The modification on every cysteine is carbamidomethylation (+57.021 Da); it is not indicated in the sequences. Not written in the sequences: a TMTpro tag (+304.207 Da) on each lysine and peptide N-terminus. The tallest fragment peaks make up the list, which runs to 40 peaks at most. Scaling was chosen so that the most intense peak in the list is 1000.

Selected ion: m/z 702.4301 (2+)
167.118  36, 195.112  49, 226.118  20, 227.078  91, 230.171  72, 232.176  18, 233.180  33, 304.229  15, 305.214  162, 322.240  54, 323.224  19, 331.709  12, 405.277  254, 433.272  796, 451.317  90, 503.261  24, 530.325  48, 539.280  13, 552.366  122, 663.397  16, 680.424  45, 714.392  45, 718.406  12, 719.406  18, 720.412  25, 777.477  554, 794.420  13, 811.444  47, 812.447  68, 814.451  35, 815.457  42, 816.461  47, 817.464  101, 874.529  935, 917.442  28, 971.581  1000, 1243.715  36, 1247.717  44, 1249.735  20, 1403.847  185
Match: QPPPQTK
Est. probability: 99%
Formula: C51[13C]14H108N12[15N]4O17 | Calculated monoisotopic mass: 1402.8429 Da | Precursor error: +1.9 ppm | Intensity explained: 82% | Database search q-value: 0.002 | Organism: Rattus norvegicus | Observed mass: 1402.846 Da
Fragment ions:
167.118  36 int PP-CO, 195.112  49 int PP, 226.118  20 int PQ, 227.078  91 none, 230.171  72 none, 232.176  18 none, 233.180  33 none, 304.229  15 none, 305.214  162 cleaved tag, 322.240  54 none, 323.224  19 none, 331.709  12 none, 405.277  254 a1, 433.272  796 b1, 451.317  90 y1, 503.261  24 none, 530.325  48 b2, 539.280  13 none, 552.366  122 y2, 663.397  16 y3-NH3, 680.424  45 y3, 714.392  45 none, 718.406  12 none, 719.406  18 none, 720.412  25 none, 777.477  554 y4, 794.420  13 none, 811.444  47 none, 812.447  68 none, 814.451  35 none, 815.457  42 none, 816.461  47 none, 817.464  101 none, 874.529  935 y5, 917.442  28 none, 971.581  1000 y6, 1243.715  36 none, 1247.717  44 none, 1249.735  20 none, 1403.847  185 prec

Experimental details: Organism of origin: Rattus norvegicus. Sample conditions: material: primary neurons. Enzyme: trypsin. The mass spectrometer was Orbitrap Exploris 480. Fragment m/z values are singly charged equivalents where a charge could be assigned, and as recorded otherwise.